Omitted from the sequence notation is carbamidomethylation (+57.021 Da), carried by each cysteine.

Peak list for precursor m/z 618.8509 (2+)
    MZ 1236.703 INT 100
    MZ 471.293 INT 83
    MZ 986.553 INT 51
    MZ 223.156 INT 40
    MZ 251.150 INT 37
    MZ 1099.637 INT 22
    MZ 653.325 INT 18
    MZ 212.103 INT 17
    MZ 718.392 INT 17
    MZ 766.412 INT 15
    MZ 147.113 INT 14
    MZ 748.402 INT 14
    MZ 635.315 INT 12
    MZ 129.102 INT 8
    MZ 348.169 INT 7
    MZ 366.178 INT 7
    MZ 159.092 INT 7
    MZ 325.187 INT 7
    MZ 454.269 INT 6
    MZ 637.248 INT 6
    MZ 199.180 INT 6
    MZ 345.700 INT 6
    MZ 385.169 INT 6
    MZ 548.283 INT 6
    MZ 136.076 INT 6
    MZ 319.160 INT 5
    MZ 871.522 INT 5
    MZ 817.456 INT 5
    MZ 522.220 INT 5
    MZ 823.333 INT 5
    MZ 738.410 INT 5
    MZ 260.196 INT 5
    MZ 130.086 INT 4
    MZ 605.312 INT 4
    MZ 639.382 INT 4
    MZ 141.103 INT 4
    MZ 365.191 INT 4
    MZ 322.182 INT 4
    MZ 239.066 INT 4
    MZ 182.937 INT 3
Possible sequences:
1) HLDLSSIPNLK 99%
Mods: none | Molecular formula: C55H93N15O17 | Calculated monoisotopic mass: 1235.6874 Da | Intensity explained: 83% | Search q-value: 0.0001 | Precursor neutral mass: 1235.687 Da | Order not shown by the fragments: L4-S6, P8-N9
Ion assignments: 129.102 is y1-H2O | 130.086 is y1-NH3 | 147.113 is y1 | 212.103 is internal-PN | 223.156 is a2 | 251.150 is b2 | 260.196 is y2 | 325.187 is internal-IPN | 348.169 is b3-H2O | 366.178 is b3 | 454.269 is y4-NH3 | 471.293 is y4 | 548.283 is b5-H2O | 635.315 is b6-H2O | 653.325 is b6 | 738.410 is a7 | 748.402 is b7-H2O | 766.412 is b7 | 871.522 is y8 | 986.553 is y9 | 1099.637 is y10 | 1236.703 is prec

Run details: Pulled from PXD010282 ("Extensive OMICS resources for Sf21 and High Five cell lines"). Species in the dataset: Spodoptera frugiperda and Trichoplusia ni. The sample: strain: High Five; material: cells; extract: tryptic peptides, high pH reversed-phase prefractionated; method: MaxQuant Andromeda peak list, HCD FTMS. The protease here was trypsin. Fragments with a clear isotope pattern were recalculated as singly charged ions.